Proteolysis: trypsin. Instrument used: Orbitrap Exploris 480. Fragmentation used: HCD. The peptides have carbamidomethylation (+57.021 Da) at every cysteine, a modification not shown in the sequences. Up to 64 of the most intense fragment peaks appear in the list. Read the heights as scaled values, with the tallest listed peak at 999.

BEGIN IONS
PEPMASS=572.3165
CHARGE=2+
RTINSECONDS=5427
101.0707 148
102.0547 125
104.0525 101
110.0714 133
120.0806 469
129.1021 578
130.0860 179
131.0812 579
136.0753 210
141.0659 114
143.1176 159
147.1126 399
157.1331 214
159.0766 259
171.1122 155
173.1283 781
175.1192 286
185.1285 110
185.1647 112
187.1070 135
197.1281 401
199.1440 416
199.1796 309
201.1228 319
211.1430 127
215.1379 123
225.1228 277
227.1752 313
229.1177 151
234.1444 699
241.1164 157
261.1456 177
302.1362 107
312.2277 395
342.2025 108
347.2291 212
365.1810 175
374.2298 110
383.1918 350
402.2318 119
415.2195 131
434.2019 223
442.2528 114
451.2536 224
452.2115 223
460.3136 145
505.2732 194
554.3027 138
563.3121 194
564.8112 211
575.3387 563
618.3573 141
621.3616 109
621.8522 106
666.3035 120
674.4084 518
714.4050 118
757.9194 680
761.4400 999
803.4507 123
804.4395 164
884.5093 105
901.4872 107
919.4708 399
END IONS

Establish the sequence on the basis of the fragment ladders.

The neutral mass calculated from the precursor m/z 572.3165 and charge 2+ is 1142.618 Da.

The y ladder begins at 19.018 (water plus a proton) and is read from the C-terminus:
y1 147.1126: +128.0948 = K
y2 234.1444: +87.0318 = S
y3 347.2291: +113.0847 = L/I
y4 460.3136: +113.0845 = L/I
y5 575.3387: +115.0251 = D
y6 674.4084: +99.0697 = V
y7 761.4400: +87.0316 = S
Whole peptide (MH+) minus the last y ion: 382.19 = residues not identified by this step

b series, N-terminal residue first, counted from a proton (1.007):
b(n) 225.1228: +224.1155 = residues not identified by this step
b(n) 383.1918: +158.0690 = a gap (could be A + S, or G + T, in either order)

Sequence with mass gaps: (224.1155 Da)(158.0690 Da)SVDLLSK. I and L are not distinguished.

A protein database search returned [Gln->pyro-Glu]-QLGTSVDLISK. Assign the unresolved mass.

224.1155 Da is [Gln->pyro-Glu]-QL, whose residues add up to 224.116.
158.0690 Da is GT, whose residues add up to 158.069.
The peptide's calculated mass is 1142.618 Da.

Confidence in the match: secure, 99%
Peak assignments:
y1 +K	147.1126
y2 +S	234.1444
y3 +I	347.2291
y4 +L	460.3136
y5 +D	575.3387
y6 +V	674.4084
y7 +S	761.4400
b2 +[Gln->pyro-Glu]-QL	225.1228
b4 +GT	383.1918
y1-H2O	129.1021
y1-NH3	130.0860
y9-H2O^2	451.2536
b4-H2O	365.1810
b5-H2O	452.2115
b7-H2O	666.3035
a2	197.1281
precursor-H2O^2	563.3121
internal SVD	302.1362
internal DLI	342.2025
internal SVDL	415.2195
imm Q	101.0707